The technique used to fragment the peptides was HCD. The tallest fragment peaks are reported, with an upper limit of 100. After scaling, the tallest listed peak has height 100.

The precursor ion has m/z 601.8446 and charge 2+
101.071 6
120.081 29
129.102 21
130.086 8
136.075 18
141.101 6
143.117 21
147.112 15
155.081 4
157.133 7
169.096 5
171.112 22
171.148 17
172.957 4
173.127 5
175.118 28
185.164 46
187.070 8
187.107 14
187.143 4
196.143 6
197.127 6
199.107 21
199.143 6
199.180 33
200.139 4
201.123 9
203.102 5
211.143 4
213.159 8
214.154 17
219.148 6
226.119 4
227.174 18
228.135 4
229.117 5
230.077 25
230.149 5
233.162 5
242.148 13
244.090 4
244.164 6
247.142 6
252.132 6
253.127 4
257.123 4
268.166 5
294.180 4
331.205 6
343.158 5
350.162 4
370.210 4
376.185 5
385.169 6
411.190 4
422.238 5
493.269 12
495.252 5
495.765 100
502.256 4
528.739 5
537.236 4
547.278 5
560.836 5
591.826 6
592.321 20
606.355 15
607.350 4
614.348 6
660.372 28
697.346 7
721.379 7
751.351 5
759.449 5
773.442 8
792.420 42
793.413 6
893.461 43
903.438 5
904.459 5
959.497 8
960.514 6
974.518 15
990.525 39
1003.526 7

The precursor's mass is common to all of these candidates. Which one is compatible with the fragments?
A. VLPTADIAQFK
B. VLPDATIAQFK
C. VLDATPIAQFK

Answer A: VLPTADIAQFK. b and y ions with a match: 11 for A, 9 for B and 8 for C.

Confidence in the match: strong
Fragment annotation: 101.071 imm. Q, 120.081 imm. F, 129.102 y1-H2O, 130.086 y1-NH3, 147.112 y1, 185.164 a2, 213.159 b2, 294.180 y2, 385.169 int(PTAD), 422.238 y3, 493.269 y4, 495.765 y9^2, 606.355 y5, 721.379 y6, 792.420 y7, 893.461 y8, 990.525 y9